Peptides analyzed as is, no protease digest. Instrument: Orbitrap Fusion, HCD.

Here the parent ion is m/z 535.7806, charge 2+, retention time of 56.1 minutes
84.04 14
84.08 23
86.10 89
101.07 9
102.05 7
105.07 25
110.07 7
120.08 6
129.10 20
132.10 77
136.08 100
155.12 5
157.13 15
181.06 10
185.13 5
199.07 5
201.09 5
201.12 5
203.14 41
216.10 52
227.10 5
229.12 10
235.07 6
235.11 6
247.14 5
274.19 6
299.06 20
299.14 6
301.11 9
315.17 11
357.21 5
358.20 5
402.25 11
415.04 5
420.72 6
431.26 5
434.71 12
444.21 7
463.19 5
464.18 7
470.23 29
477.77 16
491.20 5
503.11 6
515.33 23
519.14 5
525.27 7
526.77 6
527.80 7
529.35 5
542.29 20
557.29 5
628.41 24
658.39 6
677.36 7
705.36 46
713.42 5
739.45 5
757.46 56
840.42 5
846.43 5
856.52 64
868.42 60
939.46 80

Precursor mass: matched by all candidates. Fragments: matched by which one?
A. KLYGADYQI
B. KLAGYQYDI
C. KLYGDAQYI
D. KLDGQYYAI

Candidate D. Ion types: b and y; matched: 3 for A, 3 for B, 3 for C and 9 for D.

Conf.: confident
Matched peaks:
immonium Q-17 84.04
immonium K-17 84.08
immonium L/I 86.10
immonium Q 101.07
y1 132.10
immonium Y 136.08
y2-18 185.13
int. LD-28 201.12
y2 203.14
int. LD 229.12
int. YA 235.11
int. DGQ 301.11
b3 357.21
b7(2+) 434.71
int. DGQY 464.18
b8(2+) 470.23
b5-17 525.27
parent-18(2+) 526.77
b5 542.29
a6 677.36
b6 705.36
a7 840.42
b7 868.42
b8 939.46
Likely co-fragmented peptide: SQVEILQRV (2+), giving b2 216.10, y2 274.19, b3 315.17, y3 402.25, b4 444.21, y4 515.33, b5 557.29, y5 628.41, y6 757.46, y7 856.52